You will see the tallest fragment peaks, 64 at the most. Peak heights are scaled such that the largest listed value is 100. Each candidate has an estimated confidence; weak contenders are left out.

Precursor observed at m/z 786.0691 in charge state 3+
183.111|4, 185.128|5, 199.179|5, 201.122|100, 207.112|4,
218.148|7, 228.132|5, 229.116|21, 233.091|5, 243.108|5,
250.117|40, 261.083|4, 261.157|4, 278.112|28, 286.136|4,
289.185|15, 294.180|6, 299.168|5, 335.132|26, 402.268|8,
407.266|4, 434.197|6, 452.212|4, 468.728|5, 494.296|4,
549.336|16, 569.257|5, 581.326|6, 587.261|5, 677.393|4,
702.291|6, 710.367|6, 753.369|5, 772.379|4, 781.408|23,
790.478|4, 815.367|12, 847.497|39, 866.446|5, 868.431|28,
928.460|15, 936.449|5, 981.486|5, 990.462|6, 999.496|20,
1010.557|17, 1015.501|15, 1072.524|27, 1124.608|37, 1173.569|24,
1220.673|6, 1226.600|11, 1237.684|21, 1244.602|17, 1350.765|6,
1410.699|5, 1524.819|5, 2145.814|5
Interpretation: DIGTDEAILALATGFSAESSLFK
ID confidence: 99%
Calculated mass: 2355.1846 Da | Share of listed intensity explained: 50% | Bonds covered: 17 of 22 | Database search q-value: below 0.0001 | Protein match: Deoxyhypusine hydroxylase (LIA1, P47120) | Taxon: Saccharomyces cerevisiae | Observed mass: 2355.185 Da | Order not shown by the fragments: D1-I2, T4-A7, F22-K23
Interpreted peaks:
* 185.128 = int AI
* 201.122 = a2
* 229.116 = b2
* 261.157 = int LF
* 286.136 = b3
* 294.180 = y2
* 407.266 = y3
* 494.296 = y4
* 581.326 = y5
* 702.291 = b7
* 710.367 = y6
* 781.408 = y7
* 815.367 = b8
* 868.431 = y8
* 928.460 = b9
* 981.486 = b10-H2O
* 999.496 = b10
* 1015.501 = y9
* 1072.524 = y10
* 1173.569 = y11
* 1226.600 = y12-H2O
* 1244.602 = y12
* 1410.699 = y14-H2O
Looks chimeric with: NYGVFLNQALINYGLQFLAAK [z=3] - y2 218.148, b2 278.112, y3 289.185, b3 335.132, y4 402.268, b4 434.197, y5 549.336, y6 677.393, y7 790.478, y8 847.497, b8 936.449, y9 1010.557, y10 1124.608, y11 1237.684, y12 1350.765

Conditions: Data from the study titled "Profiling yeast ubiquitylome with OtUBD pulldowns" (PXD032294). The biological material was derived from Saccharomyces cerevisiae. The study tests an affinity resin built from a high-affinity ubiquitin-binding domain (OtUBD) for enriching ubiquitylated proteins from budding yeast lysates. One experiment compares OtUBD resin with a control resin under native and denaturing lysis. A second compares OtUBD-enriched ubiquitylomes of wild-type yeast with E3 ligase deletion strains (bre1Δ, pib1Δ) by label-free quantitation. Sample conditions: material: whole cell lysate, affinity pulldown eluate; medium: YPD; time: mid-exponential phase. The peptides result from digestion with trypsin. Spectra from Q Exactive.